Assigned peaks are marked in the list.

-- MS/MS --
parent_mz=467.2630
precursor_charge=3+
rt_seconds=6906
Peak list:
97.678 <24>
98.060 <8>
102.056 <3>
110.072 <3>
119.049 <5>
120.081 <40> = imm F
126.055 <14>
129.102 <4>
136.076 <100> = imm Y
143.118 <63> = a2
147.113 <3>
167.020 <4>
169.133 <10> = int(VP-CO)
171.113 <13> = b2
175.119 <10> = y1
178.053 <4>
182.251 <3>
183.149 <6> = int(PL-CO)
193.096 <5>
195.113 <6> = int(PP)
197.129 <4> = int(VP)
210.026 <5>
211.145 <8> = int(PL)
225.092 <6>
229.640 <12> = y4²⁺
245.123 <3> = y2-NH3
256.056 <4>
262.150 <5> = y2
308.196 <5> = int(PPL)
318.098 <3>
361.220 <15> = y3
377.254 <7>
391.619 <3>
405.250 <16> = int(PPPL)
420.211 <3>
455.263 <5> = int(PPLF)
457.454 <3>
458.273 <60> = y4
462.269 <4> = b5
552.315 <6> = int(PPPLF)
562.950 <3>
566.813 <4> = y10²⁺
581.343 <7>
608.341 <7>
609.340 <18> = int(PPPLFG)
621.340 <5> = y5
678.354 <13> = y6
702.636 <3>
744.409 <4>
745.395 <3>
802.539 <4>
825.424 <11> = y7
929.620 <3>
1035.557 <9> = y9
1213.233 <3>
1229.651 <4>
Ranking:
* AVPPPLFGYPVSR: 0.99
Mods: none | Share of listed intensity explained: 74% | Bonds covered: 11 of 12 | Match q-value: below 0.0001 | Precursor neutral mass: 1398.767 Da | Order not fixed by the main ion series: A1-V2

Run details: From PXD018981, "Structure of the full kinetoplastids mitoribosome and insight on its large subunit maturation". The study's record names Leishmania tarentolae and Trypanosoma cruzi cruzi. Enzymatic digestion was performed using trypsin. Mass spectrometer Q Exactive, fragmentation HCD.